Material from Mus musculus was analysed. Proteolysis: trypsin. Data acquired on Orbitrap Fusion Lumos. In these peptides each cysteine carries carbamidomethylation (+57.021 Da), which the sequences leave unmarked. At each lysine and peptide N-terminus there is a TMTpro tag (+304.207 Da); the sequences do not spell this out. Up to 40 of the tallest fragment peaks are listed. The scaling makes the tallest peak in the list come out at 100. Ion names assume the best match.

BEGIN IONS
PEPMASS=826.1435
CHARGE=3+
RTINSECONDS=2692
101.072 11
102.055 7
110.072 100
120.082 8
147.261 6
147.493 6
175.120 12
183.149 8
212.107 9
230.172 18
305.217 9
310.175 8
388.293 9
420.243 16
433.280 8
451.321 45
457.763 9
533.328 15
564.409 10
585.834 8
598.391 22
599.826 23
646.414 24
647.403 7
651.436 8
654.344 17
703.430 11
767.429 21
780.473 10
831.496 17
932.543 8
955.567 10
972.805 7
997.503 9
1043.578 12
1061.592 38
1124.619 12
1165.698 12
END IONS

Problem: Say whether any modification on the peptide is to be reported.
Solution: The answer is no.

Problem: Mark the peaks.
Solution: y1+ at 451.321, y2+ at 598.391, y5+ at 955.567, y7+ at 1165.698, b1+ at 420.243, b2+ at 533.328, b3+ at 646.414, b4+ at 703.430, b5+ at 831.496, b6+ at 932.543, b7+ at 1061.592, b8++ at 599.826, b7-H2O+ at 1043.578, immonium Q at 101.072, immonium E at 102.055, immonium H at 110.072, immonium F at 120.082, cleaved tag at 305.217

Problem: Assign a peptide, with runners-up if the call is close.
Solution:
* DLLGQTEHLPLQTQFK 99%

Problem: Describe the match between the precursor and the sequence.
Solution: The calculated value is m/z 826.1400, and the resulting error is +4.2 ppm.

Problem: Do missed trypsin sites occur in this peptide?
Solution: No, none.

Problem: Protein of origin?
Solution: Isoform 2 of Nectin-3 (Nectin3, Q9JLB9-2), residues 427 to 442; the same sequence is also encoded elsewhere (other genes: 2).

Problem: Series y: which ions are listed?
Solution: y1, y2, y5 and y7.